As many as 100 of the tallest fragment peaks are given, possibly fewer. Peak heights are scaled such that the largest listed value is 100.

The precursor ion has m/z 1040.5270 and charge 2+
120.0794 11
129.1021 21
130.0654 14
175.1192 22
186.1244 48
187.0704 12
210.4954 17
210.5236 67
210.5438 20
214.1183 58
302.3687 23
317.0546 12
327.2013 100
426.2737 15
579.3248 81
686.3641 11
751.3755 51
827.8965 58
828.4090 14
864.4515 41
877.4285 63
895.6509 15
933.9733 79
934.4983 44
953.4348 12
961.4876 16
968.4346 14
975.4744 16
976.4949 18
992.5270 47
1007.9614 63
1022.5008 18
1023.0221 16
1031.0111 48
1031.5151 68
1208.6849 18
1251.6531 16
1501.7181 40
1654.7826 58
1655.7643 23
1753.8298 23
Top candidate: NVLVSSNDC(cam)VKLGDFGLSR
Conf.: fairly high, 90%
Could also be: none close
Calculated monoisotopic mass: 2079.0419 Da; Source protein: Focal adhesion kinase 1 (PTK2, Q05397); Organism: Homo sapiens; Measured neutral mass: 2079.039 Da; Stretches of unproven order: N1-V2, S5-D8, C9-K11, G13-D14, F15-S18
Annotation: 175.1192 y1, 579.3248 y5, 751.3755 y7, 864.4515 y8, 1251.6531 y11, 1654.7826 y15, 827.8965 y15++, 1753.8298 y16, 877.4285 y16++, 933.9733 y17++, 214.1183 b2, 327.2013 b3, 426.2737 b4, 1501.7181 b14, 186.1244 a2, 1031.5151 parent-H2O++, 120.0794 imm F

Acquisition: The material is from Homo sapiens. The sample: material: cultured breast cancer cells. Proteins were proteolysed with trypsin. Precursor fragmentation: HCD.